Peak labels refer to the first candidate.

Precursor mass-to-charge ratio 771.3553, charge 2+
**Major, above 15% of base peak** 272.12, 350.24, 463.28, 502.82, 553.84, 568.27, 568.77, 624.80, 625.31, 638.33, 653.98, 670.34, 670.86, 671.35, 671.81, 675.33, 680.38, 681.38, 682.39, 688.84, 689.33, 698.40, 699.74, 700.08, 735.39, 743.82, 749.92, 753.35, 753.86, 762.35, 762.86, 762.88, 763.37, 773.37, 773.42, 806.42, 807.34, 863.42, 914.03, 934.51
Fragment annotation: y7 at 735.39; y8 +A at 806.42; y9 +K at 934.51; y13^2+ at 670.34; b11^2+ at 568.27; parent-18^2+ at 762.35
Sequence: SDC[Carbamidomethyl]SSAKARGDLGAF, secure, 99%
Mods: carbamidomethylation on C3; Monoisotopic mass: 1540.6940 Da; Precursor mass error: +1.3 ppm; Share of listed intensity explained: 15%; Bond coverage: 5 of 14; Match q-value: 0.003; Protein match: Peptidyl-prolyl cis-trans isomerase NIMA-interacting 1 (PIN1, Q13526); Observed mass: 1540.696 Da

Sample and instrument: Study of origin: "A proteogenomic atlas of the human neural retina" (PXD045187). The origin of the sample is Homo sapiens. Experimental condition: material: neural retina; clinical group: healthy (no visual impairment). The digestion used chymotrypsin. Data acquired on timsTOF Pro 2. The fragment scans are low resolution (about ±0.5 m/z).